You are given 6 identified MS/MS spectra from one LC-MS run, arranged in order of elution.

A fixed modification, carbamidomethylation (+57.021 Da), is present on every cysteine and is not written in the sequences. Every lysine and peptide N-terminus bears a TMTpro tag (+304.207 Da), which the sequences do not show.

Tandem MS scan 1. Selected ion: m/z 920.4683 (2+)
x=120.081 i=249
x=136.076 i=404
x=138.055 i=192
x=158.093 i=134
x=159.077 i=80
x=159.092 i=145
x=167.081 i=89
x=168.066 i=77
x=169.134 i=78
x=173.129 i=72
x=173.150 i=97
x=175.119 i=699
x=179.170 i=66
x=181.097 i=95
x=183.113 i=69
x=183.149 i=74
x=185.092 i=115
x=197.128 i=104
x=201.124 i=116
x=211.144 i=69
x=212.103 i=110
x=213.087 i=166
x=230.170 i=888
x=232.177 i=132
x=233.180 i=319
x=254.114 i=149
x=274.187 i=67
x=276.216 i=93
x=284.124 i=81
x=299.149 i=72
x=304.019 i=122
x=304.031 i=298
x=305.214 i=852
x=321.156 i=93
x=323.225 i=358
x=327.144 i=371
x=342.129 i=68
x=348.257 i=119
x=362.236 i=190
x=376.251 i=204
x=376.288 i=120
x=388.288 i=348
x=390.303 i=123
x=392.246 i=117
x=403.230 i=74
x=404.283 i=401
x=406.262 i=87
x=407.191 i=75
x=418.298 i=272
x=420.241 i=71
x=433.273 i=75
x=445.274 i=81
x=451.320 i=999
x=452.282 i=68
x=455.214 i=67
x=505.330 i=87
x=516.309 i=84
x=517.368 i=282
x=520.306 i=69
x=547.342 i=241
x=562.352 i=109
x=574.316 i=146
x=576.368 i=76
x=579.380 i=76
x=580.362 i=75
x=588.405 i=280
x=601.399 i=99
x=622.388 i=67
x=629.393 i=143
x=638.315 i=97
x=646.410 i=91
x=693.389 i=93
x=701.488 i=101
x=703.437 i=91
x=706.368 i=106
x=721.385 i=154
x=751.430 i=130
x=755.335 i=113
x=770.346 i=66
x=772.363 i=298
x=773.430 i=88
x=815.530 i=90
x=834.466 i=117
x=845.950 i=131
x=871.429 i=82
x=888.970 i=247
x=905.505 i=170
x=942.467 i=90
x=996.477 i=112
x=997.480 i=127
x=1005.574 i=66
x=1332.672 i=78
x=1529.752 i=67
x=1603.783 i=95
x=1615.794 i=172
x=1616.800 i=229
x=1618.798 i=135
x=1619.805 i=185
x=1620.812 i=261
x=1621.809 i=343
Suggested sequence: GM(+15.99)EFLAVPSSYYR [fairly high]
Mods: oxidation on M2 | Chemical formula: C78[13C]7H127N17[15N]2O24S | Cleavages seen: 6 of 12 | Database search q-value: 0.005 | Residues the ladder does not order: M2-E3, F4-L5, P8-Y12
Peak assignments:
* 120.08 = immonium F
* 136.08 = immonium Y
* 158.09 = y1-NH3
* 175.12 = y1
* 305.21 = whole tag
* 321.16 = y2-NH3
* 362.24 = b1
* 445.27 = b2-CH4SO
* 574.32 = b3-CH4SO
* 638.32 = b3
* 721.39 = b4-CH4SO
* 755.34 = y6-NH3
* 772.36 = y6
* 834.47 = b5-CH4SO
* 871.43 = y7
* 905.51 = b6-CH4SO
* 942.47 = y8

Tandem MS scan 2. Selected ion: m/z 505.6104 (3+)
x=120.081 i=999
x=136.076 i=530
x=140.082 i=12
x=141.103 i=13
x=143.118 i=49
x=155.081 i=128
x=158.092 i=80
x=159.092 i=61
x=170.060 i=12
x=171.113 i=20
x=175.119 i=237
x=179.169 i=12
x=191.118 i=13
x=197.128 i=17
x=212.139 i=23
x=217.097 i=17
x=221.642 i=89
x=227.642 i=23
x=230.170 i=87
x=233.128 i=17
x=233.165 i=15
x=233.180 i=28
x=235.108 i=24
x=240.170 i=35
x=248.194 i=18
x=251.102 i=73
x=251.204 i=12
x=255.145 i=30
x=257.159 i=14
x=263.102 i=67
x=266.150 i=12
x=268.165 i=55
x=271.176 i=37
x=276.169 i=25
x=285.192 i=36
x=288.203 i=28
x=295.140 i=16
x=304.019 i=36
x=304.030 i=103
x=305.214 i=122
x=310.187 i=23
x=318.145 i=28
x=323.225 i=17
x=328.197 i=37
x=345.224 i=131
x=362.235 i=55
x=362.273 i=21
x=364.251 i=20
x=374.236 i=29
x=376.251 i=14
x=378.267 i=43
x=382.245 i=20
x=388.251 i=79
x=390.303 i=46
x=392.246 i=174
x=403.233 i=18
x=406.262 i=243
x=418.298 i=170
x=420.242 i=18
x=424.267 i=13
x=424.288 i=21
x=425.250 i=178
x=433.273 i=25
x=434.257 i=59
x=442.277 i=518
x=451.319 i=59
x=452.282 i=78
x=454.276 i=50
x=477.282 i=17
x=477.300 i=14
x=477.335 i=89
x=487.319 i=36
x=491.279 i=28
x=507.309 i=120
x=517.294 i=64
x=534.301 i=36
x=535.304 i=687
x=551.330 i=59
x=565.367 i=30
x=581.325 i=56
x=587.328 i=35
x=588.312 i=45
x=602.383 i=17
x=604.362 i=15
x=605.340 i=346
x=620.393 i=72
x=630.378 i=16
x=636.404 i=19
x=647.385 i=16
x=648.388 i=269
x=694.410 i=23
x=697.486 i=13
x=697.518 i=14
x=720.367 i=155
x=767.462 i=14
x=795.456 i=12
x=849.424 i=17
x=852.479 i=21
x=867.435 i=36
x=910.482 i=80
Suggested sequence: TELFDYPGIR [high]
Mods: only the fixed ones | Chemical formula: C64[13C]7H108N14[15N]2O20 | Cleavages seen: 9 of 9 | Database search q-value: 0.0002 | Residues the ladder does not order: none
Peak assignments:
* 120.08 = immonium F
* 136.08 = immonium Y
* 143.12 = internal-GI-CO
* 155.08 = internal-PG
* 158.09 = y1-NH3
* 171.11 = internal-GI
* 175.12 = y1
* 221.64 = y4++
* 235.11 = internal-FD-CO
* 263.10 = internal-FD
* 268.17 = internal-PGI
* 271.18 = y2-NH3
* 288.20 = y2
* 305.21 = whole tag
* 318.15 = internal-YPG
* 328.20 = y3-NH3
* 345.22 = y3
* 378.27 = a1
* 406.26 = b1
* 424.27 = y4-H2O
* 425.25 = y4-NH3
* 442.28 = y4
* 507.31 = a2
* 517.29 = b2-H2O
* 535.30 = b2
* 588.31 = y5-NH3
* 605.34 = y5
* 620.39 = a3
* 630.38 = b3-H2O
* 648.39 = b3
* 720.37 = y6
* 767.46 = a4
* 795.46 = b4
* 849.42 = y7-H2O
* 867.44 = y7
* 910.48 = b5

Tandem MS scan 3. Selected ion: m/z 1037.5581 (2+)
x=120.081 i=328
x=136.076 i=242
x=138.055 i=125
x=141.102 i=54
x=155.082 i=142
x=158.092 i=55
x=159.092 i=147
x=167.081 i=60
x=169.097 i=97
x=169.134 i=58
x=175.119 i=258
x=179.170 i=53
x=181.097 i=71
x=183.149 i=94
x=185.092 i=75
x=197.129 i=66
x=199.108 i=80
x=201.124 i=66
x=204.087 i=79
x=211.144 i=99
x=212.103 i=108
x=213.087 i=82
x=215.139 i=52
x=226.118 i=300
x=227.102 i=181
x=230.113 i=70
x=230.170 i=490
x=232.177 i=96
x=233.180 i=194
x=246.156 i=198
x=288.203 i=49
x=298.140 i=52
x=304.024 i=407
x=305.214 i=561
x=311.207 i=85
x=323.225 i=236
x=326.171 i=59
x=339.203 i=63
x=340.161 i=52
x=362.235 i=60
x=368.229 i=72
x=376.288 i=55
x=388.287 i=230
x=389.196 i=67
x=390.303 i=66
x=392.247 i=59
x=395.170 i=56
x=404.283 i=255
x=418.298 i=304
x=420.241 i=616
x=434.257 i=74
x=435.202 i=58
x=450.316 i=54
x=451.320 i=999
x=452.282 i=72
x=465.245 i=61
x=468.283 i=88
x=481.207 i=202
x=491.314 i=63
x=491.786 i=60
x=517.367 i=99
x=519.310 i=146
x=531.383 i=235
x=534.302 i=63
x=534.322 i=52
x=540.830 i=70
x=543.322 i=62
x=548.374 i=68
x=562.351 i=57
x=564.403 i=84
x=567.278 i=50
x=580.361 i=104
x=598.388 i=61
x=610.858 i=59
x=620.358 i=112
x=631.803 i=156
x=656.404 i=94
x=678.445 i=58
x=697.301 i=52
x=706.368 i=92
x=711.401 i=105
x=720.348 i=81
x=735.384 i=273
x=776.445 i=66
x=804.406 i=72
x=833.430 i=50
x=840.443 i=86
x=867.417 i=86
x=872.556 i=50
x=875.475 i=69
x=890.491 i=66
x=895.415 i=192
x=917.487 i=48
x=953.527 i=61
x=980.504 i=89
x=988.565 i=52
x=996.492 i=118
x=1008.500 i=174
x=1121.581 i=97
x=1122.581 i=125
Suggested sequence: DVTDCLLIEMEK [high]
Mods: only the fixed ones | Chemical formula: C77[13C]14H154N16[15N]4O29S2 | Cleavages seen: 11 of 11 | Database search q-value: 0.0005 | Residues the ladder does not order: none
Peak assignments:
* 305.21 = whole tag
* 392.25 = a1
* 420.24 = b1
* 451.32 = y1
* 491.31 = a2
* 519.31 = b2
* 562.35 = y2-H2O
* 580.36 = y2
* 620.36 = b3
* 711.40 = y3
* 735.38 = b4
* 840.44 = y4
* 867.42 = a5
* 895.42 = b5
* 953.53 = y5
* 980.50 = a6
* 1008.50 = b6
* 1121.58 = b7
* 1122.58 = b7 M+1

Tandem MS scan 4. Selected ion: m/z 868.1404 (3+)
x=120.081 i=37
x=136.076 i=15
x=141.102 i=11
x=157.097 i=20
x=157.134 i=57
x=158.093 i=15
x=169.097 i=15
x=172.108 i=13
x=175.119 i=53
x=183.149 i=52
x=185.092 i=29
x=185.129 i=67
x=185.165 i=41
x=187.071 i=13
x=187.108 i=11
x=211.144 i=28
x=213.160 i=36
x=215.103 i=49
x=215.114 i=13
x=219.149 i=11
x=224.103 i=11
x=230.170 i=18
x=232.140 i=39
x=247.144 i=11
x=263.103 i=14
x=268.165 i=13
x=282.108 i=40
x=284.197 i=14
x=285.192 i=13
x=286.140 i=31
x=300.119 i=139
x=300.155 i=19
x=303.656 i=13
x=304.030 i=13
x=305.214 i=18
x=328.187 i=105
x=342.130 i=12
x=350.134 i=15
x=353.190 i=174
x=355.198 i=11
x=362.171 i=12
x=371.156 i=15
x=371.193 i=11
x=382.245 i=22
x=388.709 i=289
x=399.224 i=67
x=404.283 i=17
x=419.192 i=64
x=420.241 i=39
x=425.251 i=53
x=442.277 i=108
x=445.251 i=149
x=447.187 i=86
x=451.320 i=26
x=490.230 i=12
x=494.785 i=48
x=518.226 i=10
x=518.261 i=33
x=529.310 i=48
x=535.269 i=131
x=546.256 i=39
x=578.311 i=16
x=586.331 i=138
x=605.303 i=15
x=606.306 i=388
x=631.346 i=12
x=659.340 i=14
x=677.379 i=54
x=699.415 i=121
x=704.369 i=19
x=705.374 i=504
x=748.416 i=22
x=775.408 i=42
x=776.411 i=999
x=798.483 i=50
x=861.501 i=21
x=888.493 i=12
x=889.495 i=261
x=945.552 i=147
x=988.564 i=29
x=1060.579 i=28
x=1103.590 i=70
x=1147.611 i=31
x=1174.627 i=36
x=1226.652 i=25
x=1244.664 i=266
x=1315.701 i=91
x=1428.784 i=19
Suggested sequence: DDAVALVDAIAPSDFVLGSPIGR [high]
Mods: only the fixed ones | Chemical formula: C110[13C]7H189N27[15N]2O37 | Cleavages seen: 21 of 22 | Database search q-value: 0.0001 | Residues the ladder does not order: P20-I21
Peak assignments:
* 120.08 = immonium F
* 141.10 = internal-AP-CO
* 157.10 = internal-PS-CO
* 157.13 = internal-AL-CO
* 158.09 = y1-NH3
* 169.10 = internal-AP
* 175.12 = y1
* 183.15 = internal-PI-CO
* 185.09 = internal-PS
* 185.13 = internal-AL
* 185.17 = internal-LV-CO
* 187.07 = internal-DA
* 187.11 = internal-VD-CO
* 211.14 = internal-PI
* 213.16 = internal-LV
* 215.10 = internal-VD
* 215.11 = y2-NH3
* 219.15 = internal-FV-CO
* 232.14 = y2
* 247.14 = internal-FV
* 263.10 = internal-DF
* 268.17 = internal-PIG
* 282.11 = internal-PSD-H2O
* 284.20 = internal-VAL
* 286.14 = internal-DAV
* 300.12 = internal-PSD
* 300.16 = internal-DAI
* 305.21 = whole tag
* 328.19 = internal-LVD
* 350.13 = internal-SDF
* 355.20 = internal-LGSP
* 362.17 = internal-DFV
* 371.16 = internal-APSD
* 371.19 = internal-DAIA
* 399.22 = internal-ALVD
* 420.24 = b1
* 425.25 = y4-NH3
* 442.28 = y4
* 447.19 = internal-PSDF
* 529.31 = y5
* 535.27 = b2
* 546.26 = internal-PSDFV
* 578.31 = a3
* 586.33 = y6
* 606.31 = b3
* 659.34 = internal-PSDFVL
* 677.38 = a4
* 699.42 = y7
* 705.37 = b4
* 748.42 = a5
* 776.41 = b5
* 798.48 = y8
* 861.50 = a6
* 889.50 = b6
* 945.55 = y9
* 988.56 = b7
* 1060.58 = y10
* 1103.59 = b8
* 1147.61 = y11
* 1174.63 = b9
* 1226.65 = y12-H2O
* 1244.66 = y12
* 1315.70 = y13
* 1428.78 = y14

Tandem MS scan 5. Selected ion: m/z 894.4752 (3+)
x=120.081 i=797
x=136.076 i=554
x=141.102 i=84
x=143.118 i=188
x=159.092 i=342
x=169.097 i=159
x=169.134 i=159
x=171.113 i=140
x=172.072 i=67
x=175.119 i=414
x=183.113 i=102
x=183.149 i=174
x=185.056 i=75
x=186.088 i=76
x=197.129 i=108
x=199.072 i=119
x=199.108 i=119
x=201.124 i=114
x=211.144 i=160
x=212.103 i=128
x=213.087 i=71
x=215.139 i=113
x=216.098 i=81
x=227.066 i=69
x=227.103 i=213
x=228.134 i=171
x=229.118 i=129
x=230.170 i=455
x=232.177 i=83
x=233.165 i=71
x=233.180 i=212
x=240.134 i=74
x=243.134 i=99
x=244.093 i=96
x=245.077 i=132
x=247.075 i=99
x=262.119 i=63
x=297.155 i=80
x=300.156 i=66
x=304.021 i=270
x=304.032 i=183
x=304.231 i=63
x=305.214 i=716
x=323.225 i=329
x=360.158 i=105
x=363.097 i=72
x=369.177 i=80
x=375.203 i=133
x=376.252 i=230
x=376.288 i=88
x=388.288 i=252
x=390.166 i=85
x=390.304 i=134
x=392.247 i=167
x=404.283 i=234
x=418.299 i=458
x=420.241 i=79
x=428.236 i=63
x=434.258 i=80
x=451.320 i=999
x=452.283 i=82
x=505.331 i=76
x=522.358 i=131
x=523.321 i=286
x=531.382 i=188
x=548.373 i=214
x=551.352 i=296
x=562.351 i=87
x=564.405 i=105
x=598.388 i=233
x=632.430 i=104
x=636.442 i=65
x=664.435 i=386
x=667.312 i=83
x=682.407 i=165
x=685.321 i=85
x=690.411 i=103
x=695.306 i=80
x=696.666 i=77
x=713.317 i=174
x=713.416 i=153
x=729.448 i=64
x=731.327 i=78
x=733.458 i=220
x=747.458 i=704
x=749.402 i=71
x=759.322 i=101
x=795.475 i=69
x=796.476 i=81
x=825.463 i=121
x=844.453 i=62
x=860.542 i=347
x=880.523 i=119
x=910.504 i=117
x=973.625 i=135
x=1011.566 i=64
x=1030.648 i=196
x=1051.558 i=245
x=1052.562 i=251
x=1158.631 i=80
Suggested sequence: LLTDILGIEDYNGDMDFK isolated at M+1 [fairly high]
Mods: only the fixed ones | Chemical formula: C108[13C]14H192N22[15N]4O38S | Cleavages seen: 11 of 17 | Residues the ladder does not order: I8-D14
Peak assignments:
* 120.08 = immonium F
* 136.08 = immonium Y
* 300.16 = internal-GIE
* 305.21 = whole tag
* 390.30 = a1
* 418.30 = b1
* 451.32 = y1
* 531.38 = b2
* 598.39 = y2
* 632.43 = b3
* 713.42 = y3
* 729.45 = b4-H2O
* 747.46 = b4
* 844.45 = y4
* 860.54 = b5
* 973.63 = b6
* 1030.65 = b7

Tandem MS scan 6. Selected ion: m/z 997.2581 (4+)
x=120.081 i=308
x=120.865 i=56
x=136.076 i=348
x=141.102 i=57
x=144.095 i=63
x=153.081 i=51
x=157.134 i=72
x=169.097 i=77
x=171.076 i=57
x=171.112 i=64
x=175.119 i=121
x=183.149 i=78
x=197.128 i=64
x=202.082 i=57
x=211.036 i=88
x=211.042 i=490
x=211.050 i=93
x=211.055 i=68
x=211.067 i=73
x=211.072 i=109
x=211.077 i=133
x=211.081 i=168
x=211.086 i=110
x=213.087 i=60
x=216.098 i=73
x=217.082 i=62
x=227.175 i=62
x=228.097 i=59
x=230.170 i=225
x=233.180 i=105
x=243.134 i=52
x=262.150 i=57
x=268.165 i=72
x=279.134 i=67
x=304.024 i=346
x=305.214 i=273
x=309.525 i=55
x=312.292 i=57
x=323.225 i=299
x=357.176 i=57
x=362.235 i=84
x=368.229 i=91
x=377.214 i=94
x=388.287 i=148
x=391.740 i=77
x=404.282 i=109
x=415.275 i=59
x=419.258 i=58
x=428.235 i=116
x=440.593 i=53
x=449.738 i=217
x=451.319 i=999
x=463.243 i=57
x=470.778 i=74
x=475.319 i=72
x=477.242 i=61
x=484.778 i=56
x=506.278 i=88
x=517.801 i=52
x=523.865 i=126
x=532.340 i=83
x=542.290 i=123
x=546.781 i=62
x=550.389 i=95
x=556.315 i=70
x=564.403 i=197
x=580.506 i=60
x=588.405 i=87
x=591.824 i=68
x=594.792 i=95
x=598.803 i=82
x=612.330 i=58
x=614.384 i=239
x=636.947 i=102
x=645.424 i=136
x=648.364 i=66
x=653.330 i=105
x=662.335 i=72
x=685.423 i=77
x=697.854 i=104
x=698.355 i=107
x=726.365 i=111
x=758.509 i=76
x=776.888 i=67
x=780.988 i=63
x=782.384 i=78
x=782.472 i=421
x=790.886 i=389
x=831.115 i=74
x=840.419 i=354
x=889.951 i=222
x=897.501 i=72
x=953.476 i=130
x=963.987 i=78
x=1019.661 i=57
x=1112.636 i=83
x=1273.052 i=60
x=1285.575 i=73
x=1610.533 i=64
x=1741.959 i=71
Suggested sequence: GYSFGHPSSVAGEVVFNTGLGGYSEALTDPAYK [fairly high]
Mods: only the fixed ones | Chemical formula: C169[13C]14H271N39[15N]4O56 | Cleavages seen: 15 of 32 | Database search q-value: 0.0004 | Residues the ladder does not order: Y2-S3, F4-H6, P7-V10, F16-A26, L27-T28
Peak assignments:
* 120.08 = immonium F
* 136.08 = immonium Y
* 305.21 = whole tag
* 357.18 = internal-VAGE
* 362.24 = b1
* 391.74 = y4++
* 451.32 = y1
* 477.24 = b6++
* 556.32 = y7++
* 612.33 = b3
* 614.38 = y2
* 653.33 = b10-H2O++
* 662.34 = b10++
* 685.42 = y3
* 697.85 = b11++
* 698.36 = b11++ M+1
* 726.37 = b12++
* 782.47 = y4
* 790.89 = b13++
* 840.42 = b14++
* 889.95 = b15++
* 897.50 = y5
* 953.48 = b6

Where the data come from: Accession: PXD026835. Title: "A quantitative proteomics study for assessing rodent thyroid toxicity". Sample: Rattus norvegicus. Conditions of this sample: strain: Wistar (RjHan:WI), male; material: liver; fraction: 2. Proteins were proteolysed with trypsin. Instrument and fragmentation method: Q Exactive HF, HCD.